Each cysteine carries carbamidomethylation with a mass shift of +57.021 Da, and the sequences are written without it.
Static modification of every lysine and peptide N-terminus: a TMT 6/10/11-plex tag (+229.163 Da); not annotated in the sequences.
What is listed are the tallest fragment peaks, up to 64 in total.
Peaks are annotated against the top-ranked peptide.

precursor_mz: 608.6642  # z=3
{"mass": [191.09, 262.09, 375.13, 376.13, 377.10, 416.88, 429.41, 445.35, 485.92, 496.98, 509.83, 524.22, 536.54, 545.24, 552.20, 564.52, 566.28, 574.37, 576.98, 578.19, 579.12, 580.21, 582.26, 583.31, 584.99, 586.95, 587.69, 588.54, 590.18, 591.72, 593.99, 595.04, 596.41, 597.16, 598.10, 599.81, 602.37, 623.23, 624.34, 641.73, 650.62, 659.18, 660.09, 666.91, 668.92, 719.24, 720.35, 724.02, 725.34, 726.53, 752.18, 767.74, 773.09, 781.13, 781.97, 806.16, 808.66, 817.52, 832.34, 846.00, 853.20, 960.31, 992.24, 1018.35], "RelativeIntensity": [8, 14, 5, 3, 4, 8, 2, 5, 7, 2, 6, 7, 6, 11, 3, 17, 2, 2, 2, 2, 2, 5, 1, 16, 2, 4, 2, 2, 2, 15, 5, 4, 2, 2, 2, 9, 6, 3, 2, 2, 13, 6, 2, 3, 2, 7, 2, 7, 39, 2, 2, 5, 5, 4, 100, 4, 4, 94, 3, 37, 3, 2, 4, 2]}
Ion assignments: 191.09 [y_2 +GD], 262.09 [y_3 +A], 375.13 [y_4 +I], 602.37 [y_6 +NL], 659.18 [y_7 +G], 832.34 [b_6], 509.83 [b_8(2+) +GE], 583.31 [b_9(2+) +F], 725.34 [b_12(2+) +GNL], 781.97 [b_13(2+) +I], 817.52 [b_14(2+) +A], 846.00 [b_15(2+) +G], 660.09 [y_7 iso1]
Top hit: VGGYILGEFGNLIAGD (90%)
Modifications: only the fixed ones; Molecular formula: C81[13C]4H131N18[15N]O25; Monoisotopic mass: 1822.9668 Da; Share of listed intensity explained: 61%; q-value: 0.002; Measured neutral mass: 1822.971 Da; Specificity: one end was not made by the enzyme; Residues whose order the peaks leave open: V1-L6, G7-E8, N11-L12

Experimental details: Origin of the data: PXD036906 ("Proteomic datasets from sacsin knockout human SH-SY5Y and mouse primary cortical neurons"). The sample derives from Mus musculus. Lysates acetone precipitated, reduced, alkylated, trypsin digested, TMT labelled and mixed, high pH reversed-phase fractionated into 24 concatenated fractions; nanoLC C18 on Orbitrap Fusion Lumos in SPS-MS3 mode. Digestion: trypsin. Frag. method: CID. Fragment m/z values are accurate only to about 0.5.